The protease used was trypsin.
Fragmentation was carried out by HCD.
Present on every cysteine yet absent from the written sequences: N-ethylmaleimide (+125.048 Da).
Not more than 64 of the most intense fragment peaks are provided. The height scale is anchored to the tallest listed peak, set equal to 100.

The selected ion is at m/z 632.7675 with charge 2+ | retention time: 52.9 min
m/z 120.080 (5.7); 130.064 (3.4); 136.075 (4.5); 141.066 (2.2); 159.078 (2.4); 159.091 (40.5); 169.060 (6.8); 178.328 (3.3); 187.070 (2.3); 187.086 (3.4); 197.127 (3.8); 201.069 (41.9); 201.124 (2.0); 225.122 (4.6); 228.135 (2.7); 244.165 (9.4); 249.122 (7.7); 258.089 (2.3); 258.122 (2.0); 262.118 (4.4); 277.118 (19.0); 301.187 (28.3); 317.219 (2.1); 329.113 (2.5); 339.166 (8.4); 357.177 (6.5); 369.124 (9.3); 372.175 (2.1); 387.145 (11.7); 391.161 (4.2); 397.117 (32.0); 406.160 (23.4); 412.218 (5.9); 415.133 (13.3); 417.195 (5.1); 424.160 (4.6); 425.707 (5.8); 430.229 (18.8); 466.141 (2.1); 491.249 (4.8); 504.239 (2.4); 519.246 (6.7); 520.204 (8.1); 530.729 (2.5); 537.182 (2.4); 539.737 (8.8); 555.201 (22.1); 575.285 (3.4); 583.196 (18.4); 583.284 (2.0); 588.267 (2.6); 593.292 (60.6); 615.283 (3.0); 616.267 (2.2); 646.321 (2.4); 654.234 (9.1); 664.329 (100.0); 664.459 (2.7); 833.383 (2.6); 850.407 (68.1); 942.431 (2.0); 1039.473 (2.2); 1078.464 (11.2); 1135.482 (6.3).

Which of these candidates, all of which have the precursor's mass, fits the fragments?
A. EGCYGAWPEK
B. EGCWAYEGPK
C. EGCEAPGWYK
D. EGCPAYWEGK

EGCWAYEGPK, listed as B. Count the b and y ions that match: 7 for A, 11 for B, 7 for C and 7 for D.

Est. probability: 99%
What each peak is:
* 136.075 = Y immonium
* 159.078 = a2
* 159.091 = W immonium
* 169.060 = b2-H2O
* 187.070 = b2
* 244.165 = y2
* 258.122 = int. WA
* 301.187 = y3
* 397.117 = b3-H2O
* 412.218 = y4-H2O
* 417.195 = y7-NH3++
* 425.707 = y7++
* 430.229 = y4
* 530.729 = y8-H2O++
* 539.737 = y8++
* 575.285 = y5-H2O
* 583.196 = b4-H2O
* 593.292 = y5
* 646.321 = y6-H2O
* 654.234 = b5-H2O
* 664.329 = y6
* 833.383 = y7-NH3
* 850.407 = y7
* 1078.464 = y8
* 1135.482 = y9